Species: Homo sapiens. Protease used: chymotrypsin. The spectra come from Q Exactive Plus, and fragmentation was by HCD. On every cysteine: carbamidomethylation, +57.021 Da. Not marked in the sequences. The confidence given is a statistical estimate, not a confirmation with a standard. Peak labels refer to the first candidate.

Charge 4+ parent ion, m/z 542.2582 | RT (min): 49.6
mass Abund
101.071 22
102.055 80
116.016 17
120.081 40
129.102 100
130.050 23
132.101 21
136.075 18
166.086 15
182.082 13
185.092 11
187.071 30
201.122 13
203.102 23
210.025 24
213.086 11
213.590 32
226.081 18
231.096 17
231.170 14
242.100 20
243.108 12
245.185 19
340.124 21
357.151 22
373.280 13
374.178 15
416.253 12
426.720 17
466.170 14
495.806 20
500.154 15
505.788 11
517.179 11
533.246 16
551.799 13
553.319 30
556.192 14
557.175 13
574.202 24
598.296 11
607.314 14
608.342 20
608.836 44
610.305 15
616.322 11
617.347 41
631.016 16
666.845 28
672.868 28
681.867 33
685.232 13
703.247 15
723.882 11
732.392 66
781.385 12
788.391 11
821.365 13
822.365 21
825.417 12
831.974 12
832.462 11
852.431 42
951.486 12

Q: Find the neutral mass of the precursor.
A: The value is 2165.004 Da, the product of (m/z − 1.00728) and 4.

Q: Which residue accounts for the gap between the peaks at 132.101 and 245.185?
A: Peak-to-peak difference 113.084; matches leucine or isoleucine (L/I), residue mass 113.084.

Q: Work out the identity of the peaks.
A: 132.10 (y1 +L), 245.19 (y2 +I), 373.28 (y3 +K), 495.81 (y8^2+), 553.32 (y9^2+ +D), 617.35 (y10^2+ +Q), 681.87 (y11^2+ +E), 732.39 (y12^2+ +T), 825.42 (y14^2+ +GE), 243.11 (b2 +QN), 357.15 (b3 +N), 517.18 (b4 +C), 574.20 (b5 +G), 703.25 (b6 +E), 608.34 (y10-18^2+), 608.84 (y10-17^2+), 672.87 (y11-18^2+), 723.88 (y12-17^2+), 788.39 (y13-17^2+), 226.08 (b2-17), 340.12 (b3-17), 500.15 (b4-17), 556.19 (b5-18), 557.18 (b5-17), 685.23 (b6-18), 101.07 (a1), 187.07 (int. GE), 203.10 (int. ET-28), 213.09 (int. ET-18), 231.10 (int. ET), 102.06 (imm(E))

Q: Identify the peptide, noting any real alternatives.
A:
1. QNNCGETEQDTEKMKKIL, probability 0.99